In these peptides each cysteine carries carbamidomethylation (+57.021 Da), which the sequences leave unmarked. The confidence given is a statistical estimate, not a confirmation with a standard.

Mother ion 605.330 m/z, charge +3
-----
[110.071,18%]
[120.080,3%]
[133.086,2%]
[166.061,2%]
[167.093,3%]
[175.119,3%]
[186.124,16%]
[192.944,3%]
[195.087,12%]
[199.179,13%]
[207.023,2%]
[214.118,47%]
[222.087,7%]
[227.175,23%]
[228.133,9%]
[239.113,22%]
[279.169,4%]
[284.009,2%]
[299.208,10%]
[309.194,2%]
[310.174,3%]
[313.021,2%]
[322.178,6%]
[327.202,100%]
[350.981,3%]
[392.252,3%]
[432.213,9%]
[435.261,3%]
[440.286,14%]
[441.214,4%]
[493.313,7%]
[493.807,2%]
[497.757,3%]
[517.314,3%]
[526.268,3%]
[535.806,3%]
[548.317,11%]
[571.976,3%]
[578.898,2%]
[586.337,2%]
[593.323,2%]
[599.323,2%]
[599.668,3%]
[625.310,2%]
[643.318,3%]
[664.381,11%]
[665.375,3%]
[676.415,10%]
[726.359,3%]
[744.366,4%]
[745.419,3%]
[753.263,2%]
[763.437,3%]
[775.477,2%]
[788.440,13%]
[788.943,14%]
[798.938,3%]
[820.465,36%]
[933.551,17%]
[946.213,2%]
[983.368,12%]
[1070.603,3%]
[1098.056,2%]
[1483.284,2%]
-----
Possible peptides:
1. THSGLFTHLGVFTLGAR (very strong, 99%)
Formula: C83H128N24O22
Calculated monoisotopic mass: 1812.9635 Da
Explained intensity: 34%
Bonds covered: 9 of 16
Species: Homo sapiens
Observed mass: 1812.968 Da
Stretches of unproven order: T1-H2, S3-F6, T13-A16
Fragment annotation:
- 110.071: immonium H
- 120.080: immonium F
- 175.119: y(1)
- 239.113: b(2)
- 432.213: b(8)-H2O++
- 441.214: b(8)++
- 497.757: b(9)++
- 517.314: y(5)
- 526.268: b(10)++
- 535.806: y(10)++
- 586.337: y(11)++
- 599.323: precursor-H2O+++
- 625.310: b(6)-H2O
- 643.318: b(6)
- 664.381: y(6)
- 726.359: b(7)-H2O
- 744.366: b(7)
- 763.437: y(7)
- 788.440: y(15)++
- 788.943: y(15)++ M+1
- 820.465: y(8)
- 933.551: y(9)
- 1070.603: y(10)

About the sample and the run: Origin (species): Homo sapiens. The fragmentation method was HCD.